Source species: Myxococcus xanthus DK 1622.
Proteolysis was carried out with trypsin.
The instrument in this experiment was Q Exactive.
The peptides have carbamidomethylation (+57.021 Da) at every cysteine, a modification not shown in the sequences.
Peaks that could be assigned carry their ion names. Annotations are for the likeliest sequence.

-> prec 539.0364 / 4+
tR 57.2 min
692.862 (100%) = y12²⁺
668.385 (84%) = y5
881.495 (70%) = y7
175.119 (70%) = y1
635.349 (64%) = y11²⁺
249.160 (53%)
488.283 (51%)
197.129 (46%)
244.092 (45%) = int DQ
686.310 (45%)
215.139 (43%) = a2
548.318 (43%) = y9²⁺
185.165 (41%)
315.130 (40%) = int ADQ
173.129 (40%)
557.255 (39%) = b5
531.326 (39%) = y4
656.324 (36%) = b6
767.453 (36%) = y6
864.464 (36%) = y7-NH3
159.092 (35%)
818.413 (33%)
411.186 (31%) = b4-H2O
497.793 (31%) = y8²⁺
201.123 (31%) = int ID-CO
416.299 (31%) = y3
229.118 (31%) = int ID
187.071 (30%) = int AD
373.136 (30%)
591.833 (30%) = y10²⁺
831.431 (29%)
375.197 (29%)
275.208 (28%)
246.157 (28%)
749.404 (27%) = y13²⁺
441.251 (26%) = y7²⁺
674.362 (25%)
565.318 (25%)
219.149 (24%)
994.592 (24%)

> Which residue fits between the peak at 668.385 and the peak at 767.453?
Observed difference: 99.068. Matching residue: valine (V). Residue mass: 99.068.

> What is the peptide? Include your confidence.
ELADQVIDSSTLNVHDLKR
Match confidence: very strong, 99%
Alternatives: none found

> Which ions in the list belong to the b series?
b5 and b6.

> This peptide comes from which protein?
Nucleotide-binding protein MXAN_6564 (MXAN_6564, Q1CY37), residues 133 to 151.

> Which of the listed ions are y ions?
y1, y3, y4, y5, y6, y7, y8, y9, y10, y11, y12 and y13.